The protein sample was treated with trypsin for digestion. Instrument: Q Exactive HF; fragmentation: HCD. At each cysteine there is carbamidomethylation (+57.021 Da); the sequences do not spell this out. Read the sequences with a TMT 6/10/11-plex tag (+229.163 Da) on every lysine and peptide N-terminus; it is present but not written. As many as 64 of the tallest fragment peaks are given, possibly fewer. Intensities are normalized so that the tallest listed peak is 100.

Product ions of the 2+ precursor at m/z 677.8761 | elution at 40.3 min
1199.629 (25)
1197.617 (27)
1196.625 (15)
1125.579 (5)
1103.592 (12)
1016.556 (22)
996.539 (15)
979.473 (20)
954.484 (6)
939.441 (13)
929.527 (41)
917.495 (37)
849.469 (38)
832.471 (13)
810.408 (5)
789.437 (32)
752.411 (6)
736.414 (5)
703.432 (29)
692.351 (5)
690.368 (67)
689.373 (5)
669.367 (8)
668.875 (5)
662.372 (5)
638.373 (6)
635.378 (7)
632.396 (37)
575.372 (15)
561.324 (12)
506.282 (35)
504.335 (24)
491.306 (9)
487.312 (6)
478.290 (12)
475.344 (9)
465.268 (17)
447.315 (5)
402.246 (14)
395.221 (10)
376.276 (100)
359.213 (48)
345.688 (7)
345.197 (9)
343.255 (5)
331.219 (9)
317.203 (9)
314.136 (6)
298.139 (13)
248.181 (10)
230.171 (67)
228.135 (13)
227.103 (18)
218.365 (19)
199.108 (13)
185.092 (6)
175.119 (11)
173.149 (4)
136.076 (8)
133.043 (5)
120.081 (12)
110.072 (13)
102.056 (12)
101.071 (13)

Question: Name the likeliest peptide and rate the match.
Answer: EFPNFDK (confidence 99%)

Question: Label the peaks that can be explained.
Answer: 376.276 y1 | 491.306 y2 | 638.373 y3 | 752.411 y4 | 849.469 y5 | 996.539 y6 | 359.213 b1 | 506.282 b2 | 979.473 b6 | 331.219 a1 | 478.290 a2 | 668.875 p-H2O(2+) | 669.367 p-NH3(2+) | 102.056 imm E | 120.081 imm F | 230.171 intact tag

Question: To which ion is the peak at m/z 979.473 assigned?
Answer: The peak at m/z 979.473 is b6: the first 6 residues (EFPNFD), charge 1+.

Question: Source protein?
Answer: SWI/SNF-related matrix-associated actin-dependent regulator of chromatin subfamily A containing DEAD/H box 1 (Smarcad1, D3Z9Z9), residues 261 to 267; number of other genes with the same peptide: 1.